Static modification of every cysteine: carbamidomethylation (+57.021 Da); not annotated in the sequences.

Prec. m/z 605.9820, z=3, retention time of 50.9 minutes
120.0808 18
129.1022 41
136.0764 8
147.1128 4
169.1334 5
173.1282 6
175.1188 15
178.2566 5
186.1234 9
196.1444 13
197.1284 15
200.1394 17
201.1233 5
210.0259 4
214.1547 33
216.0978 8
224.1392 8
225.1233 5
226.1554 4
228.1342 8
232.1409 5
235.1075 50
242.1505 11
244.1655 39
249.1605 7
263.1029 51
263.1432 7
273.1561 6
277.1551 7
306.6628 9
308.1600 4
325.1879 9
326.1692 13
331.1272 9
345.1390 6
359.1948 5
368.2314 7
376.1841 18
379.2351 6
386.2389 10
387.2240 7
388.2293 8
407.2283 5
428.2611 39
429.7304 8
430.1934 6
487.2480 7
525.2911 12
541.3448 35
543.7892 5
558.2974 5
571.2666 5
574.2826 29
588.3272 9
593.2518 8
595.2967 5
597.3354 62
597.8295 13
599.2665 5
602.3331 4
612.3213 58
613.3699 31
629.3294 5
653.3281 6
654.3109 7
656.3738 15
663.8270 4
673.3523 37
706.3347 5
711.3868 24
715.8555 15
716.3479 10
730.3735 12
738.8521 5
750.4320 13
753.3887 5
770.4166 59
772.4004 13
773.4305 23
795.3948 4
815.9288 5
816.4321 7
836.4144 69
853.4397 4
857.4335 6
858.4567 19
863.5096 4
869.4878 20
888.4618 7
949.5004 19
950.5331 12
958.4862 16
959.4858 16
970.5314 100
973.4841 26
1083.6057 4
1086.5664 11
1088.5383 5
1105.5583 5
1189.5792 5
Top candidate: SGKLSQELDFVSHNVR (0.99)
Chemical formula: C78H126N24O26
Theoretical neutral mass: 1814.9275 Da
Precursor mass error: -1.8 ppm
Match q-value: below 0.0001
Order not fixed by the main ion series: S1-K3, S5-E7, N14-V15
What each peak is:
175.1188: y1
388.2293: y3
525.2911: y4
612.3213: y5
306.6628: y5++
711.3868: y6
858.4567: y7
429.7304: y7++
973.4841: y8
487.2480: y8++
1086.5664: y9
543.7892: y9++
715.8555: y12++
772.4004: y13++
273.1561: b3
386.2389: b4
730.3735: b7
958.4862: b9
1105.5583: b10
595.2967: y5-NH3
663.8270: y11-NH3++
368.2314: b4-H2O
228.1342: b5-H2O++
1088.5383: b10-NH3
345.1390: internal SQE
120.0808: imm(F)
959.4858: b9 13C
Likely interfering peptide: DFIYVSQDPK (2+), giving y1 147.1128, y2 244.1655, b2 263.1029, y3 359.1948, b3 376.1841, y5 574.2826, y6 673.3523, y7 836.4144, y8 949.5004

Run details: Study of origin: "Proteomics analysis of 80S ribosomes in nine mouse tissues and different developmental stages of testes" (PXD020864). Organism: Mus musculus. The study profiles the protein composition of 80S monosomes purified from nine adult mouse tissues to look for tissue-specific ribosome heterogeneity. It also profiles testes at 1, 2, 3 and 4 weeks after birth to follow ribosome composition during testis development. Experimental condition: material: kidney; time: adult; extract: 80S ribosome (monosome) proteins. Protease used: trypsin. These are HCD spectra acquired on Orbitrap Fusion Lumos.